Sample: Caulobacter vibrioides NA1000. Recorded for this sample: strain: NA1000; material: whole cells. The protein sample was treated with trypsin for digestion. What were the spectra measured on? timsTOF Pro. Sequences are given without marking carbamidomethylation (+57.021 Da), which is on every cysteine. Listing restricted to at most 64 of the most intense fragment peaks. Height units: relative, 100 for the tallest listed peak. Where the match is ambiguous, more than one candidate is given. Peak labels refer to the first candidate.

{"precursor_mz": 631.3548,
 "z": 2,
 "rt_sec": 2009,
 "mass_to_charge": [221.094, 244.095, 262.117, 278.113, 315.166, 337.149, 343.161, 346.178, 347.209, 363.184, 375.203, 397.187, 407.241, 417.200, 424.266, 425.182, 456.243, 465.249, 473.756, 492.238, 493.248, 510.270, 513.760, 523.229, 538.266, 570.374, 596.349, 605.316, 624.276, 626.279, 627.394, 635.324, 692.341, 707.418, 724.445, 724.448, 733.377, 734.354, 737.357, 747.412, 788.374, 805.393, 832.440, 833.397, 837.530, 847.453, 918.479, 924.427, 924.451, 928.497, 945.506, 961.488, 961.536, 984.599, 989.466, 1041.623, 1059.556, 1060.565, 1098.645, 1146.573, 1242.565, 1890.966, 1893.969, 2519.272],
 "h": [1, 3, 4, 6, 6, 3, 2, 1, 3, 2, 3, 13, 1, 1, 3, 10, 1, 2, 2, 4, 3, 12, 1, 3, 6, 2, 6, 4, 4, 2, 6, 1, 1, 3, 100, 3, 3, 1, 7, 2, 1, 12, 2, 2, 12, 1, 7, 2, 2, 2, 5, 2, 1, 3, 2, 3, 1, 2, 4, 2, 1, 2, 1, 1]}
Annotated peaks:
m/z 221.094: b2
m/z 262.117: int(GGF)
m/z 278.113: b3
m/z 375.203: int(GGFL)
m/z 397.187: a4
m/z 424.266: int(PGIR)
m/z 425.182: b4
m/z 510.270: a5
m/z 538.266: b5
m/z 570.374: y5
m/z 627.394: y6
m/z 635.324: b6
m/z 692.341: b7
m/z 707.418: y7-NH3
m/z 724.445: y7
m/z 837.530: y8
m/z 984.599: y9
m/z 1041.623: y10
m/z 1098.645: y11
Possible peptides: {"YGGFLPGIRPGK": "very high, 99%"}
PTMs: none; Formula: C60H92N16O14; Mass error: -2.3 ppm; Matched intensity: 61%; Bond coverage: 7 of 11; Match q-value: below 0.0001; Observed mass: 1260.695 Da; Order not fixed by the main ion series: I8-K12
Likely interfering peptide: HYKGEAFVEVASLDEAK, charge 3, m/z 631.65; its peaks: y7 733.377, y8 832.440, b7 833.397, y9 961.488